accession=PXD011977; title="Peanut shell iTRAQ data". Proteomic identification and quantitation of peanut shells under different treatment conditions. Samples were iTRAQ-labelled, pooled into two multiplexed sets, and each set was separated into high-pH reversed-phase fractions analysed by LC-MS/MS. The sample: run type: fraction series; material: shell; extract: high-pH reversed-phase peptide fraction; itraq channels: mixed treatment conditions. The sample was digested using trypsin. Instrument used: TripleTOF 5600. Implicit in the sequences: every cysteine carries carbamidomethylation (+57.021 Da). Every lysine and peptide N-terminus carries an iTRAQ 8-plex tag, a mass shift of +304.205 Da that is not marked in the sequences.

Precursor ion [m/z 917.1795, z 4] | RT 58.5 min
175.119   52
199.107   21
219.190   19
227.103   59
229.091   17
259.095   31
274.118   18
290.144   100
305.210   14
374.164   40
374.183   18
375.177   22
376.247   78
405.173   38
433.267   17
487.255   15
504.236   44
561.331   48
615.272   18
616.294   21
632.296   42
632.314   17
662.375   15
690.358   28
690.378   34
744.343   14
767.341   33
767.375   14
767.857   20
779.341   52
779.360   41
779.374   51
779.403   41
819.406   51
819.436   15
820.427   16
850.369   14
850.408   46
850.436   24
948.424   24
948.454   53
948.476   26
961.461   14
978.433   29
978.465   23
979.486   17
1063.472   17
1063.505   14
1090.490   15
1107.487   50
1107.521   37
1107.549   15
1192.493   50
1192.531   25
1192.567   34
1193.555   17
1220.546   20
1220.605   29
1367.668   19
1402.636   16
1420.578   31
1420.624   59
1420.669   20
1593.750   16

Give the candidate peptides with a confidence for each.
AGQEEEDEGGNIFSGFTPEFLEQAFQVDDR
Probability: 99%

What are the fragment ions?
  175.119 y1
  199.107 internal TP
  227.103 internal PE
  229.091 internal GGN
  290.144 y2
  305.210 tag ion
  376.247 b1
  405.173 y3
  433.267 b2
  487.255 internal PEFL
  504.236 y4
  561.331 b3
  615.272 y5-NH3
  616.294 internal PEFLE
  632.296 y5
  662.375 a4
  690.378 b4
  779.374 y6
  819.406 b5
  850.408 y7
  948.454 b6
  978.465 y8
  1063.472 b7
  1090.490 y9-NH3
  1107.521 y9
  1192.531 b8
  1220.605 y10
  1367.668 y11
  1420.624 b11
  1593.750 y13

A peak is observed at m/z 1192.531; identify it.
Ion: b8. m/z: 1192.531. Corresponds to the first 8 residues (AGQEEEDE), charge 1+.

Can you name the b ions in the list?
b1, b2, b3, b4, b5, b6, b7, b8 and b11.